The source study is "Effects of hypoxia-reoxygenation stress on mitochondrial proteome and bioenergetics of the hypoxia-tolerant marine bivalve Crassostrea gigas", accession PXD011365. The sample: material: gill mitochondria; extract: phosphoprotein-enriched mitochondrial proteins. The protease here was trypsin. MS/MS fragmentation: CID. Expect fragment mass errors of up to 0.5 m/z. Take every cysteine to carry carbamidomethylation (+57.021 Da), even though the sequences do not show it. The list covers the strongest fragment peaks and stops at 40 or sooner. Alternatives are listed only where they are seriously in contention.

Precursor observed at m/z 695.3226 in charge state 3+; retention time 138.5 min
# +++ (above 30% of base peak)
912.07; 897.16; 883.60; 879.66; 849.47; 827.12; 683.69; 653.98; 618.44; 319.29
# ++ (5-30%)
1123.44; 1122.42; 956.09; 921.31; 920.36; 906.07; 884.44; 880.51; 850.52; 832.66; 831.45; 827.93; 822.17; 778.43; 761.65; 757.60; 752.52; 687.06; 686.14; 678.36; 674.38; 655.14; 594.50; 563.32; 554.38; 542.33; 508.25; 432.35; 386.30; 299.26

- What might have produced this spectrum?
  ICFSPDEASDIASQMIGSR - 90%

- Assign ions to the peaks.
  883.60 [b(16)²⁺]; 827.12 [b(15)²⁺]; 653.98 [b(12)²⁺]; 618.44 [b(11)²⁺ or y(12)²⁺]; 849.47 [y(8)]; 319.29 [y(3)]; 912.07 [b(17)²⁺]; 761.65 [b(14)²⁺]; 778.43 [y(7)]; 432.35 [y(4)]; 563.32 [y(5)]; 906.07 [y(17)²⁺]; 1122.42 [b(10)]; 752.52 [b(14)-H2O²⁺]; 850.52 [y(8) isotope]; 832.66 [y(16)²⁺]; 920.36 [b(8)]; 1123.44 [b(10) isotope]; 508.25 [b(4)]; 831.45 [y(8)-H2O or b(7)-H2O]

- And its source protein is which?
  Succinate--CoA ligase [ADP-forming] subunit beta, mitochondrial (CGI_10016417, K1QCQ5), residues 110 to 128 (other genes whose proteins hold it: 3).